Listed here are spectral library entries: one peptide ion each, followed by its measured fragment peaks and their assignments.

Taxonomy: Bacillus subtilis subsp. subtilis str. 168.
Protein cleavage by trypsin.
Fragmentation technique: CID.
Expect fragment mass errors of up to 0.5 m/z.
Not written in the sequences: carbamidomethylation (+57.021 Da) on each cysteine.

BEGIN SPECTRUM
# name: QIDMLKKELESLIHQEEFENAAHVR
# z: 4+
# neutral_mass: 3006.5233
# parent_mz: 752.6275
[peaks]
Mz: 1171.56 height: 159, Mz: 1162.96 height: 373
Mz: 1072.71 height: 199 ion: y9, Mz: 1047.49 height: 263
Mz: 1024.54 height: 237, Mz: 1009.39 height: 197
Mz: 1008.49 height: 181, Mz: 991.94 height: 388
Mz: 960.33 height: 178, Mz: 955.27 height: 295 ion: y16^2
Mz: 944.84 height: 291, Mz: 943.58 height: 229 ion: y8
Mz: 939.65 height: 216, Mz: 933.66 height: 225
Mz: 927.65 height: 267, Mz: 923.73 height: 274
Mz: 923.02 height: 929 ion: y23^3, Mz: 912.52 height: 184
Mz: 899.43 height: 206, Mz: 891.21 height: 360
Mz: 890.43 height: 479 ion: y15^2, Mz: 889.59 height: 380
Mz: 884.91 height: 305, Mz: 862.51 height: 312
Mz: 847.41 height: 195, Mz: 842.98 height: 168
Mz: 837.16 height: 406, Mz: 835.65 height: 167
Mz: 834.93 height: 211, Mz: 831.35 height: 359
Mz: 817.49 height: 238, Mz: 813.48 height: 265
Mz: 807.86 height: 185, Mz: 803.41 height: 276
Mz: 796.56 height: 216 ion: y7, Mz: 791.56 height: 179
Mz: 790.57 height: 323 ion: y13^2, Mz: 744.15 height: 952
Mz: 743.11 height: 333, Mz: 740.55 height: 190
Mz: 739.77 height: 656, Mz: 738.39 height: 196
Mz: 735.24 height: 272, Mz: 734.19 height: 1000 ion: y12^2
Mz: 732.31 height: 298, Mz: 716.71 height: 192
Mz: 707.95 height: 180, Mz: 705.93 height: 186
Mz: 695.57 height: 265, Mz: 687.20 height: 278
Mz: 683.38 height: 609, Mz: 676.15 height: 190
Mz: 669.48 height: 181, Mz: 668.39 height: 171 ion: y6+i
Mz: 667.47 height: 404 ion: y6, Mz: 665.49 height: 237 ion: y11^2
Mz: 663.98 height: 205, Mz: 661.62 height: 210
Mz: 656.73 height: 200, Mz: 640.38 height: 441
Mz: 606.15 height: 190, Mz: 597.39 height: 243
Mz: 553.41 height: 195 ion: y5, Mz: 482.36 height: 302 ion: y4
END SPECTRUM
Match confidence: 0.99

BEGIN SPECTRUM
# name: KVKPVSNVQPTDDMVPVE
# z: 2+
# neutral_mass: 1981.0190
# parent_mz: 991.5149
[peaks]
Mz: 1640.05 height: 536 ion: b15+i, Mz: 1639.00 height: 1000 ion: b15
Mz: 1627.93 height: 26 ion: y15+i, Mz: 1626.95 height: 40 ion: y15
Mz: 1622.01 height: 55 ion: b15-NH3, Mz: 1540.95 height: 36 ion: b14+i
Mz: 1540.06 height: 32 ion: b14, Mz: 1412.87 height: 23
Mz: 1411.77 height: 76, Mz: 1409.91 height: 25 ion: b13+i
Mz: 1408.94 height: 64 ion: b13, Mz: 1326.64 height: 25 ion: y12-NH3
Mz: 1294.89 height: 65 ion: b12+i, Mz: 1293.89 height: 130 ion: b12
Mz: 1284.77 height: 35, Mz: 1283.70 height: 27
Mz: 1130.59 height: 40 ion: y10, Mz: 1035.02 height: 36
Mz: 1014.59 height: 35, Mz: 981.73 height: 120 ion: b9+i
Mz: 980.71 height: 342 ion: b9, Mz: 974.54 height: 62
Mz: 973.43 height: 105, Mz: 918.98 height: 23
Mz: 918.27 height: 366 ion: b17^2, Mz: 909.52 height: 59
Mz: 904.14 height: 25, Mz: 886.61 height: 29
Mz: 868.78 height: 59, Mz: 859.62 height: 25
Mz: 853.71 height: 56 ion: b8+i, Mz: 852.64 height: 132 ion: b8
Mz: 835.71 height: 28 ion: b8-NH3, Mz: 820.22 height: 638 ion: b15^2
Mz: 811.34 height: 120 ion: b15-H2O^2 or b15-NH3^2, Mz: 806.53 height: 52
Mz: 805.87 height: 25, Mz: 802.76 height: 23
Mz: 797.76 height: 48, Mz: 787.23 height: 33
Mz: 776.93 height: 24, Mz: 771.05 height: 31
Mz: 770.40 height: 39, Mz: 761.84 height: 26
Mz: 758.54 height: 27, Mz: 756.10 height: 26
Mz: 753.42 height: 72 ion: b7, Mz: 732.77 height: 25
Mz: 714.57 height: 29, Mz: 713.71 height: 40
Mz: 689.51 height: 22 ion: y6, Mz: 684.02 height: 22
Mz: 660.40 height: 23, Mz: 659.44 height: 74
Mz: 641.34 height: 21, Mz: 625.52 height: 32
Mz: 586.48 height: 36, Mz: 577.45 height: 23
Mz: 560.24 height: 45, Mz: 473.33 height: 28
Mz: 443.34 height: 33 ion: y4, Mz: 429.25 height: 42
Mz: 356.41 height: 22 ion: b3, Mz: 344.17 height: 246 ion: y3
END SPECTRUM
Match confidence: 0.99

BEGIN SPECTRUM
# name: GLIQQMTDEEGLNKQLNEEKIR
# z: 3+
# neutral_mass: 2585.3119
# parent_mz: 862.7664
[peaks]
Mz: 1209.01 height: 201 ion: y20^2, Mz: 1200.45 height: 65
Mz: 1180.14 height: 275, Mz: 1153.19 height: 140
Mz: 1152.36 height: 706 ion: y19^2, Mz: 1144.24 height: 407
Mz: 1143.52 height: 495, Mz: 1134.81 height: 172
Mz: 1130.90 height: 50, Mz: 1129.91 height: 64
Mz: 1089.25 height: 113, Mz: 1088.29 height: 940 ion: y18^2
Mz: 1080.18 height: 375, Mz: 1079.44 height: 484
Mz: 1070.86 height: 129, Mz: 1025.12 height: 137
Mz: 1024.33 height: 1000 ion: y17^2, Mz: 1015.82 height: 140
Mz: 1015.04 height: 59, Mz: 974.69 height: 49
Mz: 959.53 height: 141, Mz: 958.74 height: 801 ion: y16^2
Mz: 908.32 height: 258 ion: y15^2, Mz: 899.75 height: 54
Mz: 853.28 height: 87, Mz: 851.58 height: 81
Mz: 850.68 height: 277 ion: y14^2, Mz: 847.65 height: 56
Mz: 845.54 height: 107, Mz: 844.60 height: 171
Mz: 843.92 height: 64, Mz: 842.42 height: 75
Mz: 841.54 height: 102, Mz: 840.31 height: 52
Mz: 832.73 height: 49, Mz: 826.49 height: 48
Mz: 806.26 height: 589 ion: y20^3, Mz: 801.14 height: 52
Mz: 800.22 height: 92, Mz: 796.67 height: 101
Mz: 794.66 height: 148, Mz: 789.12 height: 58
Mz: 788.35 height: 141 ion: y6, Mz: 786.70 height: 57
Mz: 785.91 height: 158 ion: y13^2, Mz: 777.20 height: 54
Mz: 768.65 height: 191 ion: y19^3, Mz: 763.64 height: 71
Mz: 762.82 height: 857, Mz: 756.89 height: 156
Mz: 747.51 height: 124, Mz: 740.12 height: 73
Mz: 732.32 height: 127, Mz: 730.88 height: 157
Mz: 722.75 height: 55, Mz: 721.71 height: 215 ion: y12^2
Mz: 720.19 height: 62, Mz: 716.30 height: 52
Mz: 712.42 height: 65, Mz: 671.32 height: 71 ion: b6
Mz: 636.58 height: 49, Mz: 635.35 height: 56
Mz: 618.45 height: 51, Mz: 579.42 height: 67 ion: y9^2
END SPECTRUM
Match confidence: 0.90

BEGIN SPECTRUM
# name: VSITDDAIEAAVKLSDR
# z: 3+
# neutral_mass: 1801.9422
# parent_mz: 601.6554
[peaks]
Mz: 990.71 height: 37, Mz: 943.63 height: 25
Mz: 857.77 height: 82, Mz: 853.58 height: 50
Mz: 852.75 height: 441 ion: y16^2, Mz: 844.60 height: 17
Mz: 843.78 height: 79, Mz: 836.29 height: 10
Mz: 810.02 height: 117, Mz: 809.23 height: 939 ion: y15^2
Mz: 806.23 height: 12, Mz: 800.18 height: 37
Mz: 794.74 height: 13, Mz: 787.76 height: 21
Mz: 786.98 height: 14, Mz: 770.27 height: 22
Mz: 768.93 height: 20, Mz: 753.49 height: 93
Mz: 752.67 height: 1000 ion: y14^2, Mz: 745.65 height: 10
Mz: 743.74 height: 13, Mz: 740.25 height: 21
Mz: 728.50 height: 23, Mz: 725.85 height: 15
Mz: 716.34 height: 12, Mz: 703.02 height: 16
Mz: 702.14 height: 333 ion: y13^2, Mz: 688.53 height: 17
Mz: 684.92 height: 11, Mz: 672.87 height: 16
Mz: 663.98 height: 23, Mz: 644.65 height: 97 ion: y12^2
Mz: 629.47 height: 34, Mz: 593.22 height: 10
Mz: 592.32 height: 23, Mz: 590.09 height: 55
Mz: 587.15 height: 40 ion: y11^2, Mz: 585.40 height: 14
Mz: 584.41 height: 16, Mz: 583.33 height: 35
Mz: 582.28 height: 12, Mz: 580.97 height: 10
Mz: 575.40 height: 23, Mz: 574.42 height: 10
Mz: 568.96 height: 25, Mz: 565.56 height: 77
Mz: 562.72 height: 35, Mz: 539.84 height: 264 ion: y15^3
Mz: 536.96 height: 20, Mz: 533.84 height: 59
Mz: 516.35 height: 42 ion: b5, Mz: 495.03 height: 15
Mz: 490.49 height: 21, Mz: 476.29 height: 10
Mz: 430.53 height: 11, Mz: 417.28 height: 21
Mz: 401.26 height: 26 ion: b4, Mz: 383.28 height: 12
Mz: 351.49 height: 38, Mz: 282.20 height: 40 ion: b3-H2O
Mz: 187.12 height: 20 ion: b2
END SPECTRUM
Match confidence: 0.99

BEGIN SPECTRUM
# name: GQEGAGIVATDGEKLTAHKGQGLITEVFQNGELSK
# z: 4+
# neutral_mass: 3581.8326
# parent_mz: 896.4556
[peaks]
Mz: 1331.60 height: 71, Mz: 1296.45 height: 52
Mz: 1282.16 height: 49, Mz: 1251.69 height: 56 ion: y11
Mz: 1238.84 height: 68, Mz: 1184.18 height: 48
Mz: 1175.39 height: 42, Mz: 1174.55 height: 47
Mz: 1150.70 height: 59 ion: y10, Mz: 1146.85 height: 215
Mz: 1140.85 height: 67, Mz: 1134.89 height: 57
Mz: 1134.01 height: 1000, Mz: 1133.35 height: 291
Mz: 1128.47 height: 58, Mz: 1127.69 height: 155
Mz: 1125.13 height: 67, Mz: 1117.68 height: 192 ion: b33^3
Mz: 1111.22 height: 52, Mz: 1110.51 height: 105 ion: b23^2
Mz: 1091.48 height: 215, Mz: 1090.69 height: 704 ion: y32^3
Mz: 1080.23 height: 131, Mz: 1079.54 height: 83 ion: y20^2
Mz: 1074.32 height: 99, Mz: 1071.87 height: 117
Mz: 1060.62 height: 41, Mz: 1048.77 height: 124
Mz: 1048.02 height: 545 ion: y30^3, Mz: 1042.31 height: 62
Mz: 1036.62 height: 56, Mz: 1029.88 height: 42
Mz: 1028.99 height: 159 ion: y19^2 or y29^3, Mz: 1025.87 height: 92
Mz: 1024.90 height: 46, Mz: 1022.69 height: 55 ion: y9+i
Mz: 1021.63 height: 105 ion: y9, Mz: 1017.97 height: 72
Mz: 991.34 height: 532 ion: y28^3, Mz: 979.95 height: 99 ion: b29^3
Mz: 975.98 height: 53, Mz: 958.56 height: 113
Mz: 937.36 height: 77, Mz: 934.71 height: 58
Mz: 931.77 height: 43, Mz: 924.65 height: 44
Mz: 923.56 height: 55 ion: y8+i, Mz: 922.54 height: 255 ion: y8
Mz: 887.30 height: 58, Mz: 883.71 height: 47
Mz: 882.07 height: 99, Mz: 875.98 height: 80
Mz: 864.85 height: 46, Mz: 862.30 height: 60
Mz: 860.85 height: 54, Mz: 855.11 height: 141 ion: b26^3
Mz: 849.52 height: 78, Mz: 843.62 height: 44
Mz: 840.70 height: 45, Mz: 806.47 height: 49
Mz: 775.59 height: 83 ion: y7, Mz: 758.49 height: 45 ion: y7-NH3
Mz: 647.38 height: 70 ion: y6, Mz: 533.37 height: 42 ion: y5
END SPECTRUM
Match confidence: 0.99